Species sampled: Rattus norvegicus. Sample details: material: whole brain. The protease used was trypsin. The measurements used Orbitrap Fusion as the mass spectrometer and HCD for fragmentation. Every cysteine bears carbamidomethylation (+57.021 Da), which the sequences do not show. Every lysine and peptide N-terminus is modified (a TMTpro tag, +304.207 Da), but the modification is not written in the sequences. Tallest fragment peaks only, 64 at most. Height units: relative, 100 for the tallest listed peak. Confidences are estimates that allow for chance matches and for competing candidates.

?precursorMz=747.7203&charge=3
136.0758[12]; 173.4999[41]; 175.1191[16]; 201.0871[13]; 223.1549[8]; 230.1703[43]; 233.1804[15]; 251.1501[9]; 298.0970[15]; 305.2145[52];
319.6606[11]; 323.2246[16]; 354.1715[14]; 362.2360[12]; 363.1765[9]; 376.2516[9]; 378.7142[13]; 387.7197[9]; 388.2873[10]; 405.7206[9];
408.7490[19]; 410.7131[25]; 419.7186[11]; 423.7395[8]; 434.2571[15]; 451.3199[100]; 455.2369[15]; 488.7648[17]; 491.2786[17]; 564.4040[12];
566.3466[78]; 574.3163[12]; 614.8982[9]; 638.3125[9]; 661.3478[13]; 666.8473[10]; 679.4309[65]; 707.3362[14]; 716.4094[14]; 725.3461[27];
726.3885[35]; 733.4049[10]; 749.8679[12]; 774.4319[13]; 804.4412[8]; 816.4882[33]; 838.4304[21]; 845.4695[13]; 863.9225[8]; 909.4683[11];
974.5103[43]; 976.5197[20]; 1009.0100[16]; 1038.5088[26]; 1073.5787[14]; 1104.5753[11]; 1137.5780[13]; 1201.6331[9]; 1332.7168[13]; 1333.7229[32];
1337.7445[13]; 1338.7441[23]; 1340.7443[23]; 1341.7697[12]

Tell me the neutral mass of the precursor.
It comes to 2240.139 Da, via (m/z − 1.00728) × 3.

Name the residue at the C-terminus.
K = lysine.

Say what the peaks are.
y1 +K at 451.3199, y2 +D at 566.3466, y3 +L at 679.4309, y4 +H at 816.4882, y4²⁺ at 408.7490, y5 +C at 976.5197, y5²⁺ at 488.7648, y6 +Q at 1104.5753, y8²⁺ +EV at 666.8473, b1 +G at 362.2360, b2 +E at 491.2786, b3 +M[Oxidation] at 638.3125, b4 +S at 725.3461, b5 +L at 838.4304, b6 +A at 909.4683, b7 +E at 1038.5088, b8 +V at 1137.5780, b3-CH4SO at 574.3163, b4-CH4SO at 661.3478, b4-H2O at 707.3362, b5-CH4SO at 774.4319, b6-CH4SO at 845.4695, b7-CH4SO at 974.5103, b8-CH4SO at 1073.5787, b9-CH4SO at 1201.6331, parent-CH4SO³⁺ at 726.3885, int AE at 201.0871, int HL-CO at 223.1549, int HL at 251.1501, int CH at 298.0970, whole tag at 305.2145

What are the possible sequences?
GEM[Oxidation]SLAEVQCHLDK
Est. probability: 0.99

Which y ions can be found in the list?
y1, y2, y3, y4, y5, y6 and y8.